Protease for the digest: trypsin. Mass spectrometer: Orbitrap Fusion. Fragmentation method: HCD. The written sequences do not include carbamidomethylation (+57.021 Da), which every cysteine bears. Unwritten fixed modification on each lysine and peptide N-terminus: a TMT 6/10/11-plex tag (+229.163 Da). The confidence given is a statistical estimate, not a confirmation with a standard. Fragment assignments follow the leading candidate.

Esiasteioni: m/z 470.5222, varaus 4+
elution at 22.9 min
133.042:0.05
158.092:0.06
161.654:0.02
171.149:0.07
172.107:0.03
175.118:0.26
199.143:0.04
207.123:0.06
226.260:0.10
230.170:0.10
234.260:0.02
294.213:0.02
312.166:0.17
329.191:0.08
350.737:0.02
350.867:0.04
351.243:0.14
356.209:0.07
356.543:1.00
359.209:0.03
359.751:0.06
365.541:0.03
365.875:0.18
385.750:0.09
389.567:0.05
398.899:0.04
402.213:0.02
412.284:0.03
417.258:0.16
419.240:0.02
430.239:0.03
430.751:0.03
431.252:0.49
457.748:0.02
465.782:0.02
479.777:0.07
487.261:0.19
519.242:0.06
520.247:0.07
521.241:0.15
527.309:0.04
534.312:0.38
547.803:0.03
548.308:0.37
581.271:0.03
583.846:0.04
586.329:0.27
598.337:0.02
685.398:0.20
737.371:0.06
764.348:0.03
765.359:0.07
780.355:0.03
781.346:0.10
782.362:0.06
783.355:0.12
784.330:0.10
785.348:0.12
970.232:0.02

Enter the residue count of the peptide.
It contains 13 residues.

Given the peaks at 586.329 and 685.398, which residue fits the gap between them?
The step is 99.069; valine (V) has residue mass 99.068 and matches it.

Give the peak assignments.
175.12 y1 +R, 329.19 y3 +PG, 430.24 y4 +T, 487.26 y5 +G, 586.33 y6 +V, 685.40 y7 +V, 294.21 b1++ +K, 431.25 b3++ +NC, 479.78 b4++ +P, 548.31 b5++ +H, 365.88 b5+++, 398.90 b6+++ +V, 158.09 y1-NH3, 312.17 y3-NH3, 171.15 internal-VV-CO, 199.14 internal-VV, 133.04 imm(C(cam)), 230.17 tag ion

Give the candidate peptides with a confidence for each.
* KNCPHVVVGTPGR	secure, 99%

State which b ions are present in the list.
b1, b3, b4, b5 and b6.

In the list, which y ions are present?
y1, y3, y4, y5, y6 and y7.

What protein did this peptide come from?
ATP-dependent RNA helicase DDX39A (DDX39A, O00148), residues 162 to 174.